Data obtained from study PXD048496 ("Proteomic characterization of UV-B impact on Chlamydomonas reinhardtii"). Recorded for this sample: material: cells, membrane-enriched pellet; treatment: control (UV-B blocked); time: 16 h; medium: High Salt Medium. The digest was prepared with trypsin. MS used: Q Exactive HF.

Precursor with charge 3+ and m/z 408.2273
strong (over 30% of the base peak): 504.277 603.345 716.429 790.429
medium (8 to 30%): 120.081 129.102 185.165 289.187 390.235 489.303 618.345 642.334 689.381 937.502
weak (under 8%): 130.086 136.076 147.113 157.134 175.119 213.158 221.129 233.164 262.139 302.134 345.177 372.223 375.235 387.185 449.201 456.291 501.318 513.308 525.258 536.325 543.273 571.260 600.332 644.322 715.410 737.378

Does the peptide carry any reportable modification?
No, nothing to report.

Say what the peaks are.
120.08: imm(F)
129.10: y1-H2O
130.09: y1-NH3
147.11: y1
262.14: y2
302.13: internal TAE
372.22: y3-H2O
390.24: y3
449.20: internal FTAE
489.30: y4
600.33: y5-H2O
618.35: y5
689.38: y6
790.43: y7
937.50: y8

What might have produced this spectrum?
TALFTAEVKDK
Conf.: 99%
Probable co-eluting peptide: VLVESIR, 2+, precursor 408.25. Ions: y1 175.12, b2 213.16, y3 375.24, y4 504.28, y5 603.35, y6 716.43